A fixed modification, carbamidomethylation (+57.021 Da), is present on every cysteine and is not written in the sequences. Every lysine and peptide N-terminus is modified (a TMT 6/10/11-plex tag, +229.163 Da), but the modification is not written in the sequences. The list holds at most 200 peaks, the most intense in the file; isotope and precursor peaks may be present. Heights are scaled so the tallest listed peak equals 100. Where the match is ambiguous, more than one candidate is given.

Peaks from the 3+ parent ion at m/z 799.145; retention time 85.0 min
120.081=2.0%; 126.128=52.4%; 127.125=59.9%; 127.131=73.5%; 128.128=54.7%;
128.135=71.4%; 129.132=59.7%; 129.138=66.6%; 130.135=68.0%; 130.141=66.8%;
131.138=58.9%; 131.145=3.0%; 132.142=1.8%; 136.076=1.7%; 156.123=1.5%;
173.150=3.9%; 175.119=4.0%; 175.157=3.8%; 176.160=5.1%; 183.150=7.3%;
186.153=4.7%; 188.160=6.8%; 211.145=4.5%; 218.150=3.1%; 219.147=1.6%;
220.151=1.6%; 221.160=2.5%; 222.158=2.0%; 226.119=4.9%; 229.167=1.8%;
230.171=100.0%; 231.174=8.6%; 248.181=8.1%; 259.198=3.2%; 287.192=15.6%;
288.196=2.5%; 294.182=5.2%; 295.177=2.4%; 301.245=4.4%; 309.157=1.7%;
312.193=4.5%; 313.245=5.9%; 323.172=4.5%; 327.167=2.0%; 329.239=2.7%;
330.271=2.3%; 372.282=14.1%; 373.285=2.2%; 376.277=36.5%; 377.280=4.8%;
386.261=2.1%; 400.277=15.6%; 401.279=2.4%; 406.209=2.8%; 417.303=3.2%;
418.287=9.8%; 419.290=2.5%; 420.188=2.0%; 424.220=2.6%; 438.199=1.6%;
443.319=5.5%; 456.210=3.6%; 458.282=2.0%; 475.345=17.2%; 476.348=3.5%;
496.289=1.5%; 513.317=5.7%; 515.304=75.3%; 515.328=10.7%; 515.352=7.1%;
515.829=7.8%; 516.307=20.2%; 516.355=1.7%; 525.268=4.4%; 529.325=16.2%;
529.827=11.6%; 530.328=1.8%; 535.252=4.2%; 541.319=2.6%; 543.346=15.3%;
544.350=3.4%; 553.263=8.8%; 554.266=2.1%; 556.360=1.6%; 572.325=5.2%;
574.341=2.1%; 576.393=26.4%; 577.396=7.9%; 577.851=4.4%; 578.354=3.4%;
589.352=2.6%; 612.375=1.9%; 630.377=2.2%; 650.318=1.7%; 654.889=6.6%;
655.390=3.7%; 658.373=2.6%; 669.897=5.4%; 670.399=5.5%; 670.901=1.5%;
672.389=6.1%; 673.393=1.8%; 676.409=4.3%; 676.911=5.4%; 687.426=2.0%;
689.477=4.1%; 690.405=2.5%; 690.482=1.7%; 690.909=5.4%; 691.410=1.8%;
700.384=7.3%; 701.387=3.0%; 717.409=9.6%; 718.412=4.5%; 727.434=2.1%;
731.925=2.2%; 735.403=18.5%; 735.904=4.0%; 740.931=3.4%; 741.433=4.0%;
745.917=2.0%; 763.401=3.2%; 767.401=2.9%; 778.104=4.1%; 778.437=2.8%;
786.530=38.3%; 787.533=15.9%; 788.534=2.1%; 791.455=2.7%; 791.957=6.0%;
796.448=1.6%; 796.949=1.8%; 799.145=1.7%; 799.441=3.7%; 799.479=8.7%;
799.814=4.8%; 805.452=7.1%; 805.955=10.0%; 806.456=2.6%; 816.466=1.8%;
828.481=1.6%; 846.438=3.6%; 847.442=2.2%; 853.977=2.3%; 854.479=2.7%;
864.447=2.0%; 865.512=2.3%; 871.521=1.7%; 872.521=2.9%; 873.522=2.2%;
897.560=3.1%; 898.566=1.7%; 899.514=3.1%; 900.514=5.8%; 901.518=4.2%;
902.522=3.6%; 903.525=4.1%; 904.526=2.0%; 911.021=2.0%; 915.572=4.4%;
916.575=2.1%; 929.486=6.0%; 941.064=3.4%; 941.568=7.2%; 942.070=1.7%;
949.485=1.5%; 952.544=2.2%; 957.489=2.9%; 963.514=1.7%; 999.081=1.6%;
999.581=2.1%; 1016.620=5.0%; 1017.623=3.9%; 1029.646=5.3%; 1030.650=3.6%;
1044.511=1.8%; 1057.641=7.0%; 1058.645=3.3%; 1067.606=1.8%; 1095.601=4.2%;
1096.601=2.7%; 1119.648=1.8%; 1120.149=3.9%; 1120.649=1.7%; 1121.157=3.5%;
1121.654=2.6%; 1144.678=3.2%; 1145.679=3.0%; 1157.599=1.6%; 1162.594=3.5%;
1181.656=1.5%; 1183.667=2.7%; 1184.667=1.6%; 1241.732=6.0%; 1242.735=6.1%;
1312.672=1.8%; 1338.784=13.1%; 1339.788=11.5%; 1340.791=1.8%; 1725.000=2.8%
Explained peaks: 376.277 y1 +K, 475.345 y2 +V, 576.393 y3 +T, 689.477 y4 +I, 786.530 y5 +P, 915.572 y6 +E, 1016.620 y7 +T, 1144.678 y9 +GA, 1241.732 y10 +P, 1338.784 y11 +P, 669.897 y11++, 941.064 y14++ +GQK, 287.192 b1 +G, 400.277 b2 +L, 515.304 b3 +N[Deamidated], 572.325 b4 +G, 700.384 b5 +Q, 1057.641 b6 +K, 529.325 b6++, 577.851 b7++ +P, 654.889 b9++ +PG, 690.405 b10++ +A, 740.931 b11++ +T, 805.452 b12++ +E, 853.977 b13++ +P, 897.560 y6-H2O, 731.925 b11-H2O++, 796.448 b12-H2O++, 259.198 a1, 372.282 a2, 672.389 a5, 1029.646 a6, 799.145 p+++, 183.150 internal-PI-CO, 211.145 internal-PI, 226.119 internal-PGA, 294.182 internal-PIT-H2O, 312.193 internal-PIT, 323.172 internal-PPGA, 327.167 internal-PGAT, 424.220 internal-PPGAT, 456.210 internal-PGATE, 543.346 internal-GQK, 553.263 internal-PPGATE, 658.373 internal-N[Deamidated]GQK, 230.171 whole tag, 126.128 reporter ion, 127.125 reporter ion, 127.131 reporter ion, 128.128 reporter ion, 128.135 reporter ion, 129.132 reporter ion, 129.138 reporter ion, 130.135 reporter ion, 130.141 reporter ion, 131.138 reporter ion, 131.145 reporter ion, 132.142 reporter ion iso1, 231.174 whole tag iso1, 288.196 b1 iso1, 373.285 a2 iso1, 377.280 y1 iso1, 401.279 b2 iso1, 476.348 y2 iso1, 529.827 b6++ iso1, 530.328 b6++ iso2, 544.350 internal-GQK iso1, 554.266 internal-PPGATE iso1, 577.396 y3 iso1, 578.354 b7++ iso1, 655.390 b9++ iso1, 670.399 y11++ iso1, 670.901 y11++ iso2, 673.393 a5 iso1, 690.482 y4 iso1, 701.387 b5 iso1, 741.433 b11++ iso1, 787.533 y5 iso1, 788.534 y5 iso2, 796.949 b12-H2O++ iso1, 805.955 b12++ iso1, 806.456 b12++ iso2, 854.479 b13++ iso1, 898.566 y6-H2O iso1, 916.575 y6 iso1, 941.568 y14++ iso1, 942.070 y14++ iso2, 1017.623 y7 iso1, 1030.650 a6 iso1, 1058.645 b6 iso1, 1145.679 y9 iso1, 1242.735 y10 iso1, 1339.788 y11 iso1, 1340.791 y11 iso2
Candidate peptides:
* GLN[Deamidated]GQKPPGATEPITVK	confident
PTMs: deamidation on N3; Molecular formula: C99[13C]12H186N23[15N]3O31; Calculated mass: 2394.4091 Da; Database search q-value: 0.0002; Protein's organism: Mus musculus; Neutral mass: 2394.413 Da; Order not fixed by the main ion series: none

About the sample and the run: The analysed material came from Mus musculus. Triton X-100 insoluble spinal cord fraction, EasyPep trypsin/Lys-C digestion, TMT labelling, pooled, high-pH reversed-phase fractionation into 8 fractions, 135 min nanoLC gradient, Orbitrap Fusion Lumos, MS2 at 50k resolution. Enzyme: trypsin. MS/MS acquired on Orbitrap Fusion Lumos.